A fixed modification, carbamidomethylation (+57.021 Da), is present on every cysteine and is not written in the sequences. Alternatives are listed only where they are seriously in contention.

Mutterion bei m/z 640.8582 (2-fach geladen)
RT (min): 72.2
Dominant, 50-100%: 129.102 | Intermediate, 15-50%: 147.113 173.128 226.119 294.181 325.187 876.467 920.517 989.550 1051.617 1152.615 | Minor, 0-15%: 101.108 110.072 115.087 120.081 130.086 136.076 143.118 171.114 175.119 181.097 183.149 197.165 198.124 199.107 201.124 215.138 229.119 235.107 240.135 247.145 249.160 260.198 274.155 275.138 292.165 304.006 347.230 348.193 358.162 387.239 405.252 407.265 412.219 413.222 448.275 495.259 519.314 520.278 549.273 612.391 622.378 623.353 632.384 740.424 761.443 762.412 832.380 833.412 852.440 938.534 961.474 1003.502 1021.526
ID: KYIDELATSLK
ID confidence: very strong
Mods: none
Molecular formula: C58H97N13O19
Explained intensity: 49%
Protein's organism: Helicobacter cinaedi
Neutral mass: 1279.702 Da
Order not fixed by the main ion series: E5-L6
Peak labels: 129.102 = y(1)-H2O, 989.550 = y(9), 1152.615 = y(10), 876.467 = y(8), 147.113 = y(1), 761.443 = y(7), 130.086 = y(1)-NH3, 136.076 = immonium Y, 448.275 = y(4), 519.314 = y(5), 347.230 = y(3), 358.162 = internal-IDE, 292.165 = b(2), 1021.526 = b(9), 275.138 = b(2)-NH3, 260.198 = y(2), 387.239 = b(3)-H2O, 762.412 = b(6), 1003.502 = b(9)-H2O, 274.155 = b(2)-H2O, 405.252 = b(3), 520.278 = b(4), 101.108 = a(1)

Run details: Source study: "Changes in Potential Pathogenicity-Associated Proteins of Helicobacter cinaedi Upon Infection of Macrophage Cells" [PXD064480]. Biological source: Helicobacter cinaedi CCUG 18818 = ATCC BAA-847. Proteome of Helicobacter cinaedi strain BAA-847 was profiled under standard culture conditions and after 24 h infection of M1-type macrophages derived from donor blood, to find proteins linked to pathogenicity and foam cell formation. Sample details: strain: ATCC BAA-847. Peptides were produced with trypsin as the protease. MS used: Q Exactive HF.